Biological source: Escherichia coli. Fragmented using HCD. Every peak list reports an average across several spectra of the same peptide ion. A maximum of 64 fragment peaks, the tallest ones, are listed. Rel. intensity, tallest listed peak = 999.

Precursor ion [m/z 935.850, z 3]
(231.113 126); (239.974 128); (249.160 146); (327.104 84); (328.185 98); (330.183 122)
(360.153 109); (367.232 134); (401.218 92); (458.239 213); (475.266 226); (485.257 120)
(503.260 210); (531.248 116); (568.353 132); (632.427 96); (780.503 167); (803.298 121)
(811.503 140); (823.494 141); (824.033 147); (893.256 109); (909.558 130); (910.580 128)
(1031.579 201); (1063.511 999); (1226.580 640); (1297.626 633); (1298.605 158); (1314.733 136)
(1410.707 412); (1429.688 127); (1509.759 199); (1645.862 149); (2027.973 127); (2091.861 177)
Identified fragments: y8 = 1063.511; y9 = 1226.580; y10 = 1297.626; y11 = 1410.707; a6 = 475.266; b6 = 503.260; y12 = 1509.759; PILLM internal = 568.353; b6-H2O = 485.257
Ranking:
* AGFGGLIPILLMLVLAYPIAFYC[+57.0215]HR [0.90]
Modifications: carbamidomethylation on C23; Formula: C136H209N31O29S2; Monoisotopic mass: 2804.5274 Da; Explained intensity: 50%; Bonds covered: 6 of 24; Protein match: Threonine/serine transporter TdcC (tdcC, P0AAD8); Position in protein: 44-68; Protein's organism: Escherichia coli; Order not fixed by the main ion series: A1-L6, I7-L13, P18-R25